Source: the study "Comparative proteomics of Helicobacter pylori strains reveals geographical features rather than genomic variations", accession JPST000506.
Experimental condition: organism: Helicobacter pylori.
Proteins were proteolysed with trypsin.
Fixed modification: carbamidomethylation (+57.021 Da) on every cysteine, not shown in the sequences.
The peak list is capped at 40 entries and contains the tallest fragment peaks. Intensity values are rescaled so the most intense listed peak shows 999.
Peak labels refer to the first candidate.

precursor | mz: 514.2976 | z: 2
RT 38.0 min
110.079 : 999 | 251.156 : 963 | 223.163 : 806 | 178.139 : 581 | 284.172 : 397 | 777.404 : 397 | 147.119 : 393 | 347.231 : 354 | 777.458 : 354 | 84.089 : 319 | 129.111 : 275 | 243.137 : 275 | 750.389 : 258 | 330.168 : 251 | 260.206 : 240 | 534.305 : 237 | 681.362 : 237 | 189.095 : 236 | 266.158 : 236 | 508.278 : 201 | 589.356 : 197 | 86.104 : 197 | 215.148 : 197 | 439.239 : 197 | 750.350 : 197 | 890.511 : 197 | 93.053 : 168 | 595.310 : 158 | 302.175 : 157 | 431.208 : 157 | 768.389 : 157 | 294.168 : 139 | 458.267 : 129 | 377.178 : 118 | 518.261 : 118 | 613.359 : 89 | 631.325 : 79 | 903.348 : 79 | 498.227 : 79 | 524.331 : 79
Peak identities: 347.231 -> y3, 589.356 -> y5, 890.511 -> y8, 439.239 -> b4, 681.362 -> b6, 768.389 -> b7, 458.267 -> y4-H2O, 534.305 -> b5-H2O, 750.389 -> b7-H2O
Leading candidate: HISTIESLK, 0.95
Mods: none; Formula: C45H78N12O15; Bond coverage: 4 of 8; Precursor neutral mass: 1026.581 Da; Residues whose order the peaks leave open: I2-T4, I5-E6, L8-K9